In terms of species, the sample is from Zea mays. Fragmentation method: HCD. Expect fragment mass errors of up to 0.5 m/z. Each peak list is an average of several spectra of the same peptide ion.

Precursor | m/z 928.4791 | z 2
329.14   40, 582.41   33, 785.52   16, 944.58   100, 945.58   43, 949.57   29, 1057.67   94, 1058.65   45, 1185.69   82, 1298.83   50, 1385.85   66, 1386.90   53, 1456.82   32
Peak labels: 944.58 (y8); 1057.67 (y9); 1185.69 (y10); 1298.83 (y11); 1385.85 (y12); 1456.82 (y13); 329.14 (b3); 785.52 (y6-NH3); 945.58 (y8+i); 1058.65 (y9+i); 1386.90 (y12+i)
Candidates, best first:
  AEQAASLQLAAQQELER [0.90]
Modified residues: none
Chemical formula: C77H130N24O29
Intensity explained: 91%
Backbone bonds with an ion: 7 of 16
Order taken from the database: A1-Q3, A10-R17